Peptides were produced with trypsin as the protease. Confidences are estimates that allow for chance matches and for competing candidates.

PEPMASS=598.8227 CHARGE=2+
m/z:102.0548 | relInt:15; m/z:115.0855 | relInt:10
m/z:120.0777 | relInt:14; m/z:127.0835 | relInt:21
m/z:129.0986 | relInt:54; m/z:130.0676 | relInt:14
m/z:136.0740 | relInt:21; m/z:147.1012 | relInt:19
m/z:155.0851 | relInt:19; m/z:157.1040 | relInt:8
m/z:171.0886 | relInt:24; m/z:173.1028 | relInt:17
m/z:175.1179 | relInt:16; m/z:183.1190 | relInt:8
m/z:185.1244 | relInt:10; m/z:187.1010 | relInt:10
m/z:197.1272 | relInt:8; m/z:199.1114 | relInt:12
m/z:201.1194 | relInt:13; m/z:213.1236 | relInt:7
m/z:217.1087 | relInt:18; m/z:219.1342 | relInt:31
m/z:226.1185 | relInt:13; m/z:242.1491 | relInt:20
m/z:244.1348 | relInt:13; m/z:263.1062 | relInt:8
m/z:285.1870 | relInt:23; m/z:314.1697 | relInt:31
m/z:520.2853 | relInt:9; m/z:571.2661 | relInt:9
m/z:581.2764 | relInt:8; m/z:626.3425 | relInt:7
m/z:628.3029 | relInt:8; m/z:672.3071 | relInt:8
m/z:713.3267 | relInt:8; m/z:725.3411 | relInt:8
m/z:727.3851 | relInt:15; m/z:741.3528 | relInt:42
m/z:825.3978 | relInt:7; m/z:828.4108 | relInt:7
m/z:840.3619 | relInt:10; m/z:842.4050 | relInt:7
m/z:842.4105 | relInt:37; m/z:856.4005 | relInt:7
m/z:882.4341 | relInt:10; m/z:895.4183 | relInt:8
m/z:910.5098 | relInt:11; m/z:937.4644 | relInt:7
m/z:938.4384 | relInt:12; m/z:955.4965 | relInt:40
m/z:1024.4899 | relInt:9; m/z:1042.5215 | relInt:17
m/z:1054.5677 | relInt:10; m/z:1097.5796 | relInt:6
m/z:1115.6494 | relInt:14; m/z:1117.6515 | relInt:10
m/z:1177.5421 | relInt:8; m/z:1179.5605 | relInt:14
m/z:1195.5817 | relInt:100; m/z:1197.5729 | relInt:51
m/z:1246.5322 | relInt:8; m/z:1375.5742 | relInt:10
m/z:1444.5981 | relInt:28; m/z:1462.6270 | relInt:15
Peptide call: AAVLDTHNSLR - high, 99%
Modifications: none | Backbone bonds with an ion: 6 of 10 | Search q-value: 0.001 | Neutral mass: 1195.631 Da
Peak labels:
ion	m/z
a2	115.09
y1	175.12
b3	242.15
y5	626.34
y6	727.39
y7-NH3	825.40
y7	842.41
y8	955.50
y9	1054.57